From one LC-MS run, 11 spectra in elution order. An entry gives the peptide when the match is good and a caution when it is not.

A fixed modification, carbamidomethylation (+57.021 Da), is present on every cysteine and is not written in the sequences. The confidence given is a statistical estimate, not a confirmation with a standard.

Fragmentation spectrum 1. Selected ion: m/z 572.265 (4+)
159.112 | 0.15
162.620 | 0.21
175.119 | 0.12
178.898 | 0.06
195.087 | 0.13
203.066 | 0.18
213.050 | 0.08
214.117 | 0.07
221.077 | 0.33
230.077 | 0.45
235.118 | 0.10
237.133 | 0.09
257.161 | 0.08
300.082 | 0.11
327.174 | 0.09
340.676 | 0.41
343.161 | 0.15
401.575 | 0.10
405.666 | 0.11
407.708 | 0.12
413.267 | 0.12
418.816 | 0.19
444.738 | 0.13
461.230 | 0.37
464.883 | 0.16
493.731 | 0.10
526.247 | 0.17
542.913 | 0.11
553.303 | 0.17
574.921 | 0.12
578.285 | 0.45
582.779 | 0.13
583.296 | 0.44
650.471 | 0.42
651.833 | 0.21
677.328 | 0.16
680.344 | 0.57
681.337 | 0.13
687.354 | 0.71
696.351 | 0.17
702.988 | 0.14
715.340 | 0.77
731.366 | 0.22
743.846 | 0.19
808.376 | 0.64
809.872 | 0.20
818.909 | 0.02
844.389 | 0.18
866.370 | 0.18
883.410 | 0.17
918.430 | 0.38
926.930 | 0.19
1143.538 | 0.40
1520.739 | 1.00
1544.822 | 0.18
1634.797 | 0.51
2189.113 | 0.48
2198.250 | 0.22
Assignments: y2 221.077, b2 257.161, b8 808.376, b9^2 461.230, b11^2 582.779, b13^2 696.351, b14 1520.739, b15 1634.797, b16^2 883.410, b17^2 926.930, y2-H2O 203.066, b13-H2O^2 687.354, b17-NH3^2 918.430, internal VEN 343.161
Peptide: KQHGGNADLENKVENMSVNDS
Conf.: almost certain
Alternatives: none close
Modified residues: none
Intensity explained: 35%

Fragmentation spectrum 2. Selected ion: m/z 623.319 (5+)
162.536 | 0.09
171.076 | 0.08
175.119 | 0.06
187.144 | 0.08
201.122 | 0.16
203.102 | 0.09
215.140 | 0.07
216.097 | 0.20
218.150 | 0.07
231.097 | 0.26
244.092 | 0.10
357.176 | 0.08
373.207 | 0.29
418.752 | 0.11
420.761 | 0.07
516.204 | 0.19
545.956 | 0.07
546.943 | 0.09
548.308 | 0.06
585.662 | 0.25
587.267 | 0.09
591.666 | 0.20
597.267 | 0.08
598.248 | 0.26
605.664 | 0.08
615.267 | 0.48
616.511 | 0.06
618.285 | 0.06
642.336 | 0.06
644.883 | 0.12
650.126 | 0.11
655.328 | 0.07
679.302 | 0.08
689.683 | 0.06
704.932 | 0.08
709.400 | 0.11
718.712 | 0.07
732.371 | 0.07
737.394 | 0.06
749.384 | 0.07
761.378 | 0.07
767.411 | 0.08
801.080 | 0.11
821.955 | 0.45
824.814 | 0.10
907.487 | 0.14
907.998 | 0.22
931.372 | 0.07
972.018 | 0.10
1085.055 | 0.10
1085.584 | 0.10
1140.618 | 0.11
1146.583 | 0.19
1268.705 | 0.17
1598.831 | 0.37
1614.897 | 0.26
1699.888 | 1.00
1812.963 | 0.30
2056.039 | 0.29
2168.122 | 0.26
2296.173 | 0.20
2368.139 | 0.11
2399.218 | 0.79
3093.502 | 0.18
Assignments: y3 373.207, y10 1140.618, y11 1268.705, y14 1598.831, y15 1699.888, y16 1812.963, y18 2056.039, y19^2 1085.055, y21 2399.218, b2 216.097, b5 516.204, b6 615.267, b6-H2O 597.267, b6-NH3 598.248, internal IT-CO 187.144, internal VT 201.122, internal TT 203.102, internal IT 215.140, internal TE 231.097, internal NE 244.092, internal ELN 357.176
Peptide: NTDGQVVTELNEITTNDKPKAEDVKPEK
Conf.: highly likely
Alternatives: none close
Modified residues: none
Intensity explained: 52%

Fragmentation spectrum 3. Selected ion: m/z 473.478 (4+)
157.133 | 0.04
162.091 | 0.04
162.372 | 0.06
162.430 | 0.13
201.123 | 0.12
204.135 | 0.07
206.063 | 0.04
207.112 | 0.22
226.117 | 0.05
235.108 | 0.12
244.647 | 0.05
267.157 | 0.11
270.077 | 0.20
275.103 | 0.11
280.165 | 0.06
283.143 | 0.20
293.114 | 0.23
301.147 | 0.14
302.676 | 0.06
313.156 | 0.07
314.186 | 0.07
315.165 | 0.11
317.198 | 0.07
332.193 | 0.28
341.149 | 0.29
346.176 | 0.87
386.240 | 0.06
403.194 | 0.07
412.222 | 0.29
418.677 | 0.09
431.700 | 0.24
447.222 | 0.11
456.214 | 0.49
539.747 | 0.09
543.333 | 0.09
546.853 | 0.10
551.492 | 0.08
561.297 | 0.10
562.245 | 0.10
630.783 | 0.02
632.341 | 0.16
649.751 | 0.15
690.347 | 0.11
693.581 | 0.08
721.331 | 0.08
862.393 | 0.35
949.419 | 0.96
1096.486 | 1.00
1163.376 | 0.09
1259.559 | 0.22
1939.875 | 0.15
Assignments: y2 204.135, y3 332.193, y4 447.222, y5 562.245, y6 690.347, y7^2 403.194, y8 862.393, y8^2 431.700, y9 949.419, y10 1096.486, y11 1259.559, b3 301.147, b5 561.297, b6 632.341, y3-NH3 315.165, y10-H2O^2 539.747, b3-H2O 283.143, internal AY-CO 207.112, internal AY 235.108
Peptide: GKDIFAYFSGDKDDQGK
Conf.: almost certain
Alternatives: none close
Modified residues: none
Intensity explained: 51%

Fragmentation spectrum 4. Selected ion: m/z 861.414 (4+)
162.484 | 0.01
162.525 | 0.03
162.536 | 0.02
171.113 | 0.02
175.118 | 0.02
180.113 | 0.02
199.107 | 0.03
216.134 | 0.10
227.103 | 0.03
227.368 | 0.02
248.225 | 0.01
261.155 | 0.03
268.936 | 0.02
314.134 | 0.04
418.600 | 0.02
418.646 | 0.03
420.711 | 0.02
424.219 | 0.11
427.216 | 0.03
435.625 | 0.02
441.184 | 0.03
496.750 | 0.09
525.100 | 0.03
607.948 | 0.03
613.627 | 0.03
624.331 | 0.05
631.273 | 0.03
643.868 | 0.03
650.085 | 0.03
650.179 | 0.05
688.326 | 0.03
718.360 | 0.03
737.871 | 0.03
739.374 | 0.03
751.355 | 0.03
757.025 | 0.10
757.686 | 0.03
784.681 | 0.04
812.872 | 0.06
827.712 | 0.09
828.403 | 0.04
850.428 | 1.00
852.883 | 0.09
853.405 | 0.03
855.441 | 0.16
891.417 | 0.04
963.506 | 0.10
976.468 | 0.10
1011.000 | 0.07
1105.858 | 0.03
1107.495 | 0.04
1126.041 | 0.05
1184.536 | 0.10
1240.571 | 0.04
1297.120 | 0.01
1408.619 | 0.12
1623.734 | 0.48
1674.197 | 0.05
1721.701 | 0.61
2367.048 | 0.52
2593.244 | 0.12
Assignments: y2 261.155, y3 424.219, y5 624.331, y7 850.428, y8 963.506, b7 855.441, b8^2 496.750, b19^3 751.355, b20 2367.048, b21^2 1240.571, b22 2593.244, b22^2 1297.120, internal PE-CO 199.107, internal PE 227.103, internal PES 314.134, internal LPES 427.216
Peptide: KCDQPIIHLNSS[+79.9663]PLHQSESDLLPESIYNK
Conf.: about even
Alternatives: KCDQPIIHLNSSPLHQSES[+79.9663]DLLPESIYNK - less likely; KCDQPIIHLNSSPLHQS[+79.9663]ESDLLPESIYNK - less likely; KCDQPIIHLNS[+79.9663]SPLHQSESDLLPESIYNK - less likely
The peaks do not settle the modification site.

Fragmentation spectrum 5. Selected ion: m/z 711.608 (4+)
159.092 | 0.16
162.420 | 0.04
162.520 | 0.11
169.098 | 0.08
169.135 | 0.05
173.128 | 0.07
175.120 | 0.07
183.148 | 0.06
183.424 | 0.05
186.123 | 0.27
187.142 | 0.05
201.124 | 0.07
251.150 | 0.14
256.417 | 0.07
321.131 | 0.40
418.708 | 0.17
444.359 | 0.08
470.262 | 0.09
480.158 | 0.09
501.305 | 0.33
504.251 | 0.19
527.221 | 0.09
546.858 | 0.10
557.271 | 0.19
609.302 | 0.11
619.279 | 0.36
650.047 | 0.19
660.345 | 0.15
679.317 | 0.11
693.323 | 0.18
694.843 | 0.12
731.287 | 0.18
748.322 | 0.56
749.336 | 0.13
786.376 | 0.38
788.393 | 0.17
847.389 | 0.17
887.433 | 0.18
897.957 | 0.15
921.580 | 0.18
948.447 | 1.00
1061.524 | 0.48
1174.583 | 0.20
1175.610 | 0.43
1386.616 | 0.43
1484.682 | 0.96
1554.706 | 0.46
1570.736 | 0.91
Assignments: y1 175.120, y4 504.251, y5 619.279, y6 748.322, y7 847.389, y8 948.447, y9 1061.524, b2 186.123, b13 1570.736, b14^3 557.271, y6-NH3 731.287, b2-NH3 169.098, internal TV-CO 173.128, internal TV 201.124, internal HL 251.150, internal PNWE 527.221, immonium W 159.092
Peptide: GKPNWEHLNEDLHVLITVEDSQNR
Conf.: highly likely
Alternatives: none close
Modified residues: none
Intensity explained: 45%

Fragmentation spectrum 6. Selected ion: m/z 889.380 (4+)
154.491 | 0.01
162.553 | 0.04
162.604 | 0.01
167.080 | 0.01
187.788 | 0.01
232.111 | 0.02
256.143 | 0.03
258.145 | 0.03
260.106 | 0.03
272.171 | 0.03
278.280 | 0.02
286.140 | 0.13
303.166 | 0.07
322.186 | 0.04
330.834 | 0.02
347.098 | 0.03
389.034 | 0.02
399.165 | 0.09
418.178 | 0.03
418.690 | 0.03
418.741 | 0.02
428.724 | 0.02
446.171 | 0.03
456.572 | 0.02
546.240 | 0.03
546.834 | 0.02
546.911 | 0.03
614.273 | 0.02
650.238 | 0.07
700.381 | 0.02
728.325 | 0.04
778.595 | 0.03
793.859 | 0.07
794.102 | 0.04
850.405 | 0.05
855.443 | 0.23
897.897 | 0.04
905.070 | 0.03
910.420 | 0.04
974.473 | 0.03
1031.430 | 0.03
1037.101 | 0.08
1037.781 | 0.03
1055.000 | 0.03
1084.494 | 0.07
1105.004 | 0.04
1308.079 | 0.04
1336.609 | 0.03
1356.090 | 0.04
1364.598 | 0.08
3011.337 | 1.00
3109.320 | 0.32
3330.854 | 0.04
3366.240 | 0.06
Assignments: y2 272.171, y5^2 322.186, y7 855.443, y23^2 1356.090, y26 3109.320, y26^3 1037.101, b3 286.140, b4 446.171, y9-H3PO4 1084.494, y16-H3PO4^2 897.897, y19-H3PO4^2 1055.000, y24-H3PO4^2 1364.598, y26-H3PO4 3011.337, a3 258.145, a4 418.178, internal VC-CO 232.111, internal VC 260.106, internal PWD 399.165
Peptide: ADVCPWDFEEVLSNPKDTPGDCS[+79.9663]PDQSRPR
Conf.: more likely than not
Alternatives: ADVCPWDFEEVLSNPKDT[+79.9663]PGDCSPDQSRPR - less likely
The peaks do not settle the modification site.

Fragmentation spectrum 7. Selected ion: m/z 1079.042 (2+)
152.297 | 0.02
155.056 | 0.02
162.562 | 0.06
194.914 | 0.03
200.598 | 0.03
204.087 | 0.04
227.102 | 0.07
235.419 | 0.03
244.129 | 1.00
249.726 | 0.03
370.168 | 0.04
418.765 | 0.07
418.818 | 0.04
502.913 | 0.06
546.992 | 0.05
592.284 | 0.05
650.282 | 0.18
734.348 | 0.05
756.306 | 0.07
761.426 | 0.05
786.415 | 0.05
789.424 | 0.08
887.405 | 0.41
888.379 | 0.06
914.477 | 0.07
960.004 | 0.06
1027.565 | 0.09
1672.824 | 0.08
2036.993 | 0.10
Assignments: y2 244.129, b7 887.405, b15 1672.824, y2-NH3 227.102, b6-H2O 756.306, b7-H3PO4 789.424
Peptide: SRS[+79.9663]VTYLPSGQGVLFQIPQ
Conf.: less likely
Alternatives: S[+79.9663]RSVTYLPSGQGVLFQIPQ - less likely; SRSVT[+79.9663]YLPSGQGVLFQIPQ - less likely
The peaks do not settle the modification site.

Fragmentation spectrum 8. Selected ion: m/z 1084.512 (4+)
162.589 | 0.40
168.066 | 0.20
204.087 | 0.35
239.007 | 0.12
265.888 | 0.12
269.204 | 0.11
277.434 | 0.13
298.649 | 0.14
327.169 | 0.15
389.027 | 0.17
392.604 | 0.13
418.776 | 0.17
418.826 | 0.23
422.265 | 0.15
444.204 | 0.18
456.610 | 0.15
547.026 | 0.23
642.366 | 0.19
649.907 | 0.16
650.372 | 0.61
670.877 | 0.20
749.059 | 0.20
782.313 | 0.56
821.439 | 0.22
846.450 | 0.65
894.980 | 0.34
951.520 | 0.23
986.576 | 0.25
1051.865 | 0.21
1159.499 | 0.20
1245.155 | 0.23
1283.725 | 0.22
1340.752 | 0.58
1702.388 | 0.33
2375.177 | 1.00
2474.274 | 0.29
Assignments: y9 986.576, y12 1283.725, y12^2 642.366, y13 1340.752, y13^2 670.877, y16^2 821.439, y17^2 894.980, y18^2 951.520, y22 2375.177, b6 782.313
Peptide: S[+79.9663]RTLDEPLS[+79.9663]ETDTLELTDQELFSDVGPSITVSVAEKPR
Conf.: less likely
Alternatives: S[+79.9663]RTLDEPLSETDT[+79.9663]LELTDQELFSDVGPSITVSVAEKPR - less likely; S[+79.9663]RTLDEPLSET[+79.9663]DTLELTDQELFSDVGPSITVSVAEKPR - less likely; S[+79.9663]RTLDEPLSETDTLELT[+79.9663]DQELFSDVGPSITVSVAEKPR - less likely
The peaks do not settle the modification site.

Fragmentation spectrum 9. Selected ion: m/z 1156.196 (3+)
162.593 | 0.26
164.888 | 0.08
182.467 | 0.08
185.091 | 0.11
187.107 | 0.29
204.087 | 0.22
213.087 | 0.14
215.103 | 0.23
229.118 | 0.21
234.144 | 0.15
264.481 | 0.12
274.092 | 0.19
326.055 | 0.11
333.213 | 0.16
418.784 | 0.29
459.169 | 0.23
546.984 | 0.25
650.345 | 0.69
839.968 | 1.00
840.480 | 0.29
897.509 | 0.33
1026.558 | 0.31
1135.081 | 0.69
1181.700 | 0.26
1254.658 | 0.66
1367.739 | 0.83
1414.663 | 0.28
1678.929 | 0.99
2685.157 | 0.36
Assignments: y2 234.144, y3 333.213, y9 897.509, y10 1026.558, y12 1254.658, y13 1367.739, y16 1678.929, y16^2 839.968, b2 215.103, b4 459.169, a2 187.107, internal VE 229.118
Peptide: DVEDMDLS[+79.9663]DVEETETPTIIVEEHVASAVVSK
Conf.: about even
Alternatives: DVEDMDLSDVEETET[+79.9663]PTIIVEEHVASAVVSK - less likely; DVEDMDLSDVEET[+79.9663]ETPTIIVEEHVASAVVSK - less likely
The peaks do not settle the modification site.

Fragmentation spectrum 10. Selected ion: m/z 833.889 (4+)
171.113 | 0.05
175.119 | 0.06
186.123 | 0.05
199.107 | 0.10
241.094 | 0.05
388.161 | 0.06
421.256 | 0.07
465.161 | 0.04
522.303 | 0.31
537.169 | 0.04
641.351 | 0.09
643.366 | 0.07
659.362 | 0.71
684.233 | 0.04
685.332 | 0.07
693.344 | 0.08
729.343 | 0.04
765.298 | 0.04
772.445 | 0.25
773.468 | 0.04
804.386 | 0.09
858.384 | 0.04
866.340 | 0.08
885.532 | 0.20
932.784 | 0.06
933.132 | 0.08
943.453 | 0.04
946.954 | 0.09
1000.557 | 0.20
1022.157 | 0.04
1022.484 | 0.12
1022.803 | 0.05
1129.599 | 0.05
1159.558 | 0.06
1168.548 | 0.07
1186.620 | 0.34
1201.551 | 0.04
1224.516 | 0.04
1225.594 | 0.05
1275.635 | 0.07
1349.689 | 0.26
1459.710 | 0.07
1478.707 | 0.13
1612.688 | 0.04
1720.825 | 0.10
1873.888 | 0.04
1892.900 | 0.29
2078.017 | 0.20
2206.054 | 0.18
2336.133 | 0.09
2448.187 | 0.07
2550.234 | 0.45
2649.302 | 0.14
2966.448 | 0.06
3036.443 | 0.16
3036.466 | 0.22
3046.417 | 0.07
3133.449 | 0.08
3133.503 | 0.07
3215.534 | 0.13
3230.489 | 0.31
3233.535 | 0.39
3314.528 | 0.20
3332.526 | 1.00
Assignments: y1 175.119, y3 421.256, y4 522.303, y5 659.362, y6 772.445, y7 885.532, y8 1000.557, y9 1129.599, y10 1186.620, y11 1349.689, y13^2 804.386, y16 1892.900, y16^2 946.954, y18 2078.017, y18^3 693.344, y20^2 1168.548, y22 2550.234, y23 2649.302, b2 199.107, b5 537.169, b6 684.233, b15 1612.688, b22^2 1224.516, y5-H2O 641.351, y20-H2O^2 1159.558, y27-H3PO4 3036.466, y28-H3PO4 3133.503, b7-H3PO4 685.332, b7-H2O 765.298, b8-H2O 866.340, a2 171.113, precursor 3332.526, internal GK 186.123, internal YGED 465.161
Peptide: TPS[+79.9663]GNFVTLEEGKGDLEEYGEDLLHTVFR
Conf.: almost certain
Alternatives: none close
Modified residues: phosphorylation on S3
Intensity explained: 67%

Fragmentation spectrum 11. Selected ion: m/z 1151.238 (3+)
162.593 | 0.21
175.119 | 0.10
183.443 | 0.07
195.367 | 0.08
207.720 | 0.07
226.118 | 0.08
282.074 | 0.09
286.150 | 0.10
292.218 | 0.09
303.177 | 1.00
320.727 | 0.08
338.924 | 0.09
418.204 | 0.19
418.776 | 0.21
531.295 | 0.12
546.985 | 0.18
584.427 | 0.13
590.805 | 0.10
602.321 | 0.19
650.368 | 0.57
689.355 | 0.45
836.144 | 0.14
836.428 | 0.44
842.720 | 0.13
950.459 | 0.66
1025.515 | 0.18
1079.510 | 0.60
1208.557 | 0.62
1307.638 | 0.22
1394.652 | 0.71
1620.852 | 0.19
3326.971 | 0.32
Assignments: y1 175.119, y2 303.177, y3 418.204, y4 531.295, y5 602.321, y6 689.355, y7 836.428, y8 950.459, y9 1079.510, y10 1208.557, y11 1307.638, y12 1394.652, y14 1620.852, y2-NH3 286.150
Peptide: DNSTLLTQVQQTMKENLLSVEENFSALDQR
Conf.: highly likely
Alternatives: none close
Modified residues: none
Intensity explained: 66%

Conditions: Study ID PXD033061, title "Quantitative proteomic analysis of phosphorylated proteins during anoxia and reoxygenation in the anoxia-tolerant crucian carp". Sample origin: Carassius carassius. Recorded for this sample: material: brain; extract: phosphopeptides (TiO2 enrichment). Digestion was done with trypsin. Which instrument? Q Exactive.